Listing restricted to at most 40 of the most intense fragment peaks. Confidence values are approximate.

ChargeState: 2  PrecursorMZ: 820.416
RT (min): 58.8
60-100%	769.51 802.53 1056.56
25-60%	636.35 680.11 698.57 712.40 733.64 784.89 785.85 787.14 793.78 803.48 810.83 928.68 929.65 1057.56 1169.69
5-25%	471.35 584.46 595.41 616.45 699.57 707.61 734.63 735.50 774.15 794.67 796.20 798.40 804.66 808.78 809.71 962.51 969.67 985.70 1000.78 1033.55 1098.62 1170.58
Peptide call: IEEVIGAGEFGEVYK
Confidence: probable
PTMs: none
Chemical formula: C75H114N16O25
Monoisotopic mass: 1638.8141 Da
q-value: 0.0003
Protein: Ephrin type-B receptor 1 (Ephb1, Q8CBF3)
Taxon: Mus musculus
Peaks accounted for:
471.35,b4
584.46,b5
595.41,y5
712.40,b7
769.51,b8
928.68,y8
1056.56,y10
1057.56,y10 13C
1169.69,y11
1170.58,y11 13C

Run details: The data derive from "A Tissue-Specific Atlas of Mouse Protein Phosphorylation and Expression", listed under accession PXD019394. Species: Mus musculus. Recorded for this sample: run type: fraction series; material: brain; extract: whole proteome, in-gel tryptic digest; fraction: 4. The peptides result from digestion with trypsin. Fragment spectra were generated by CID and measured on LTQ Orbitrap. Fragments were measured at unit resolution, so match them within 0.5 m/z.